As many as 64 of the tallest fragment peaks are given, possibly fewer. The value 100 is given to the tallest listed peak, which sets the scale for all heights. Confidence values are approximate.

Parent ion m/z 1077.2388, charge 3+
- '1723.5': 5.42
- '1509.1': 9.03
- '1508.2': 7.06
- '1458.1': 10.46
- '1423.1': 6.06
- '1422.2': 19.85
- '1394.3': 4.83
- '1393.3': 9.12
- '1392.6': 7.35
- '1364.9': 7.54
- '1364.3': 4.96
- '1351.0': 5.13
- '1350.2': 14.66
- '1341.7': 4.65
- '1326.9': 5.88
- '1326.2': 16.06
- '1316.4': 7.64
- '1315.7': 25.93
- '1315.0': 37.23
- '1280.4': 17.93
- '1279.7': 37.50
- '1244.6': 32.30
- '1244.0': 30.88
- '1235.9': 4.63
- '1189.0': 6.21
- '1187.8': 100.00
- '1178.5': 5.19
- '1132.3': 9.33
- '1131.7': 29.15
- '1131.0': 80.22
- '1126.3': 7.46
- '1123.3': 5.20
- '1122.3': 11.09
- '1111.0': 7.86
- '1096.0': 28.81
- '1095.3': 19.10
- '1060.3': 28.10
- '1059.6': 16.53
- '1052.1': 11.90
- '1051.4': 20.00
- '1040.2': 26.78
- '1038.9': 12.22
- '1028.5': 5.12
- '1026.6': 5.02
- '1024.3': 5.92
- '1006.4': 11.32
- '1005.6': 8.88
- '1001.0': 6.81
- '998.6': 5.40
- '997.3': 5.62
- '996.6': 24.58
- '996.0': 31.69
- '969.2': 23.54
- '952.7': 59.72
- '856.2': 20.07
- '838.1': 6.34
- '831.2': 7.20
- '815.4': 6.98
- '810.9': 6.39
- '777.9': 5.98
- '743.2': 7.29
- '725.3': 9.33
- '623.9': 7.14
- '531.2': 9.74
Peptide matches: {"DVTADVAALLAAQSPSVQKEFEQGKDVGSIR": "good"}
Molecular formula: C139H229N39O49
Calculated monoisotopic mass: 3228.6626 Da
Explained intensity: 63%
Bond coverage: 16 of 30
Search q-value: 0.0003
Species: Akkermansia muciniphila
Precursor neutral mass: 3228.695 Da
Order not fixed by the main ion series: D5-V6, P15-V17, Q18-Q23, G24-D26, V27-R31
Ions assigned: 1187.8 (y22^2), 1131.0 (y21^2), 952.7 (y17^2), 1279.7 (y24^2), 1315.0 (y25^2), 1244.6 (y23^2), 996.0 (y18^2), 1060.3 (y19^2), 1040.2 (b11), 969.2 (b10), 856.2 (b9), 1051.4 (y19-17^2 or y19-18^2), 1422.2 (y27^2), 1095.3 (y20^2), 1326.2 (b14), 1350.2 (b26^2), 1038.9 (y30^3), 1122.3 (y21-17^2 or y21-18^2), 1458.1 (y28^2), 531.2 (y5), 1005.6 (y29^3), 743.2 (b8), 831.2 (y8), 1508.2 (y29^2), 810.9 (y14^2), 838.1 (b9-18), 1178.5 (y22-18^2)

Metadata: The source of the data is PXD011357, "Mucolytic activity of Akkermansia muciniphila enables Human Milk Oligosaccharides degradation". The origin of the sample is Akkermansia muciniphila ATCC BAA-835. Conditions of this sample: strain: Muc T (ATCC BAA-835); material: cells; genotype: wild type; medium: basal medium with 0.5% purified mucin; time: 15 h. Protein digestion was performed with trypsin. The peptide ions were fragmented by CID; the mass spectrometer was LTQ Orbitrap. Expect fragment mass errors of up to 0.5 m/z.